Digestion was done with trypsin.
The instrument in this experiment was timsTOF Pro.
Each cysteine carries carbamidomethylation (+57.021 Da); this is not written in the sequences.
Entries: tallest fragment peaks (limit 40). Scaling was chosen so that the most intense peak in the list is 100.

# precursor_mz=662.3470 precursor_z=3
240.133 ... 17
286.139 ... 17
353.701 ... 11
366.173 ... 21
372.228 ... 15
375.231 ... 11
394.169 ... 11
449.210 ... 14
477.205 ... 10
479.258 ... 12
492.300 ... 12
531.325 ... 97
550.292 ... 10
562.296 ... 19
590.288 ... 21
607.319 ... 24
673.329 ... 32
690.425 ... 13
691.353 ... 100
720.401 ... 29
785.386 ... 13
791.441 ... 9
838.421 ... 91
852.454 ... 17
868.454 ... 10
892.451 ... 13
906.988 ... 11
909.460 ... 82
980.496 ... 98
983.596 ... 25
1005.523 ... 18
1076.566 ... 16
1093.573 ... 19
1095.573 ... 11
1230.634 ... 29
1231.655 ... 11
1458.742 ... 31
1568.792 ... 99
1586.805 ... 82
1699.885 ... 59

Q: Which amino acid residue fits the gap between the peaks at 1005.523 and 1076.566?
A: The match is alanine (A): gap 71.043, residue mass 71.037.

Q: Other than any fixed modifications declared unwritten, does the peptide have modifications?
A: No, nothing to report.

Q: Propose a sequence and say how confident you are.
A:
#1 GDLLQLDHLAAFCGVSIR, probability 99%

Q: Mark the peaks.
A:
691.353: y6
1568.792: y14-H2O
980.496: y9
531.325: y5
838.421: y7
909.460: y8
1586.805: y14
1699.885: y15
673.329: y12++
1458.742: y13
1230.634: y11
607.319: y11-NH3++
366.173: LDH internal
1093.573: y10
1005.523: b9
286.139: b3
1076.566: b10
892.451: b8
785.386: y14-NH3++
479.258: LDHL internal
375.231: y3
906.988: y16++

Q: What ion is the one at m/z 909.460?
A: The peak at m/z 909.460 comes from y8, that is, the last 8 residues (AFCGVSIR), charge 1+.

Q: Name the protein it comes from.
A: Uncharacterized protein LOC113109494 isoform X1 (LOC113109494, A0A6P6Q5X6, Carassius auratus), residues 103 to 120.